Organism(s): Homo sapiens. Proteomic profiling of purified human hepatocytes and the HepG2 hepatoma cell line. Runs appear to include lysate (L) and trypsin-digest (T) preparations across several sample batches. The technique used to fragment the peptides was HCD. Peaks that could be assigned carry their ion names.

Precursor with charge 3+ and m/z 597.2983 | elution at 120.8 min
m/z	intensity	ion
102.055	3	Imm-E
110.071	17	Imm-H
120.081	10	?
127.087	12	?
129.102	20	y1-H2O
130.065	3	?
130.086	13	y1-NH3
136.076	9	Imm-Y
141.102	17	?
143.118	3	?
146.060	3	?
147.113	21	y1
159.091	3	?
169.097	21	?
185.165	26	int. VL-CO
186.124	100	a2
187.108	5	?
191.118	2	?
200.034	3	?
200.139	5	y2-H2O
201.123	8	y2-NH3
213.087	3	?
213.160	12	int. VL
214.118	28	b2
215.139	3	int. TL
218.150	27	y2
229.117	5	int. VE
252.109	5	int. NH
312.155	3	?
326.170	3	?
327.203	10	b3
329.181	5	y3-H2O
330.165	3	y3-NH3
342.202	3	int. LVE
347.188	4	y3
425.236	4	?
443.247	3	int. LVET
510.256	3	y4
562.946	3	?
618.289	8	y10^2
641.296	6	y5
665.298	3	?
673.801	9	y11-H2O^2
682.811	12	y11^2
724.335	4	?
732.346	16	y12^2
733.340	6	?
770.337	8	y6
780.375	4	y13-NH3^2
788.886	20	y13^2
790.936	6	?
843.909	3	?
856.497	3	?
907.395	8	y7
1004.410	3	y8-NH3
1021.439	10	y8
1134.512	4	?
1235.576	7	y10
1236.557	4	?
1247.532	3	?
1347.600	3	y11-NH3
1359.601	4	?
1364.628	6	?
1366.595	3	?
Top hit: NVLVETLNHEMYEAK, probability 99%
Mods: none
Formula: C78H124N20O26S
Source protein: Amine oxidase [flavin-containing] B (MAOB, P27338)
Precursor neutral mass: 1788.873 Da